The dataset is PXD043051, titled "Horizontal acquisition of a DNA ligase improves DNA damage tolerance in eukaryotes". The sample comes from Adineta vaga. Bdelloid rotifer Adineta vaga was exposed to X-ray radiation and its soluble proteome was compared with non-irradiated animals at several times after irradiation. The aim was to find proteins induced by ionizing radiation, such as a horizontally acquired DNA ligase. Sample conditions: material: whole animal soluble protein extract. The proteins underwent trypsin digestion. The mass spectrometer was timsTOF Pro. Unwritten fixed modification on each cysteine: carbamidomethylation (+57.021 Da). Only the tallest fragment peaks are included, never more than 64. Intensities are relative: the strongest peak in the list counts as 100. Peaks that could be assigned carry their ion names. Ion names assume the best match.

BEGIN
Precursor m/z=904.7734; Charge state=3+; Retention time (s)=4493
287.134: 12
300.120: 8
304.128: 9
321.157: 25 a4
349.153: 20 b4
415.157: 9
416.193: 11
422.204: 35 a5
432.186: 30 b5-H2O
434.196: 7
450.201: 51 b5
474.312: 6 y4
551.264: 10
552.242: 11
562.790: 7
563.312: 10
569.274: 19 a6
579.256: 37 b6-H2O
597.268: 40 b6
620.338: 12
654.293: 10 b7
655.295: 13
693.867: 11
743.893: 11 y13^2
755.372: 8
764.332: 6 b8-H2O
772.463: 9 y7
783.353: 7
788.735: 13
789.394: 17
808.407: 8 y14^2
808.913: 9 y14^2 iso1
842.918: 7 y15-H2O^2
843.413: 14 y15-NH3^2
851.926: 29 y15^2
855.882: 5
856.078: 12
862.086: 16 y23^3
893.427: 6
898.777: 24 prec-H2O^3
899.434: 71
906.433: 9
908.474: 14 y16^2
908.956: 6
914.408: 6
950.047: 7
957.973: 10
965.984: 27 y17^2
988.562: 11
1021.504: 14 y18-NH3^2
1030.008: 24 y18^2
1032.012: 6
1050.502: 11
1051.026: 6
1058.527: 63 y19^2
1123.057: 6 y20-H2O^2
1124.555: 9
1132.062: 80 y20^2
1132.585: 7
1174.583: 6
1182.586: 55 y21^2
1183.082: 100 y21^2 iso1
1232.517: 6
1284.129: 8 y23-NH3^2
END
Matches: {"GAGYTFGQDISETFNHTNGLQLVSR": "tentative, 45%", "GAGYTFGQDISETFNHTNGIQLVSR": "tentative, 45%"}
Mass alone cannot separate the I and L versions.